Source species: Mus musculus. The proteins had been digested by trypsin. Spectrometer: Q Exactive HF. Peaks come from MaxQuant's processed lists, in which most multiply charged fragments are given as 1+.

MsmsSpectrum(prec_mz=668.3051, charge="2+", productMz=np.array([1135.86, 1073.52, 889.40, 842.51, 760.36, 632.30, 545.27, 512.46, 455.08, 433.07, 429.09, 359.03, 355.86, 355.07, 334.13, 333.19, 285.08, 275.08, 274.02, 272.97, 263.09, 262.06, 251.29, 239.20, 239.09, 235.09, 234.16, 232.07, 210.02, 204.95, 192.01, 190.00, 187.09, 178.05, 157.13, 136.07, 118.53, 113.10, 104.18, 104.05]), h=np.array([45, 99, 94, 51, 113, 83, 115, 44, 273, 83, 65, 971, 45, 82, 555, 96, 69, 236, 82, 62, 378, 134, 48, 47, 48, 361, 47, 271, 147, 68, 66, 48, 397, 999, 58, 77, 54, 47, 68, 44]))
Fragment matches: 333.19 [y3 +GTR], 545.27 [y5 +PD], 632.30 [y6 +S], 760.36 [y7 +Q], 889.40 [y8 +E], 1073.52 [y10 +AL], 263.09 [b2 +MM], 334.13 [b3 +A], 235.09 [a2], 104.05 [immonium M]
Top candidate: MMALEQSPDGTR (confidence 0.99)
Modifications: none
Calculated monoisotopic mass: 1334.5959 Da
Error: -0.2 ppm